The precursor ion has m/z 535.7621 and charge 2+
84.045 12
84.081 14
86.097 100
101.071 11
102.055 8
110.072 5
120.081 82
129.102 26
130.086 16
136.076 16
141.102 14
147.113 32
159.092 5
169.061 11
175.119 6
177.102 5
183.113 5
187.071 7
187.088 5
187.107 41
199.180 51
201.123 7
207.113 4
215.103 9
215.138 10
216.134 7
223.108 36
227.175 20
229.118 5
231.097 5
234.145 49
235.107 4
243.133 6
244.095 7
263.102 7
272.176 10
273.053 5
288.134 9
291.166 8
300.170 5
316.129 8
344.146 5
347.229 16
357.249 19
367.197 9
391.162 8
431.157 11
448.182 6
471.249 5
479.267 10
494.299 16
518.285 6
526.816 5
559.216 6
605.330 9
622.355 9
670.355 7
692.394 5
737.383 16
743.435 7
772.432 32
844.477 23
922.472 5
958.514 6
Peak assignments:
m/z 147.11: y1
m/z 234.15: y2
m/z 347.23: y3
m/z 494.30: y4
m/z 622.36: y5
m/z 737.38: y6
m/z 187.07: b2
m/z 129.10: y1-H2O
m/z 130.09: y1-NH3
m/z 216.13: y2-H2O
m/z 605.33: y5-NH3
m/z 169.06: b2-H2O
m/z 316.13: b3-H2O
m/z 431.16: b4-H2O
m/z 559.22: b5-H2O
m/z 102.06: a1
m/z 183.11: LS-H2O internal
m/z 201.12: LS internal
m/z 235.11: FD-CO internal
m/z 244.10: DQ internal
m/z 263.10: FD internal
m/z 391.16: FDQ internal
m/z 448.18: GFDQ internal
m/z 84.05: imm(E-H2O)
m/z 84.08: imm(K-NH3)
m/z 86.10: imm(L/I)
m/z 101.07: imm(Q)
m/z 120.08: imm(F)
Leading candidate: EGFDQFLSK
Conf.: high
Not ruled out: none found
Mods: none
Formula: C49H71N11O16
Error: +1.5 ppm
Explained intensity: 54%
Bond coverage: 7 of 8
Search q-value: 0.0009
Taxon: Psylliodes chrysocephalus
Precursor neutral mass: 1069.510 Da

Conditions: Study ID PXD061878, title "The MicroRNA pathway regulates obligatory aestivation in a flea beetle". Organism(s): Psylliodes chrysocephalus. Sample details: material: whole body, adult females (pool of 4). The proteins were cleaved with trypsin. The spectra come from Q Exactive, and fragmentation was by HCD.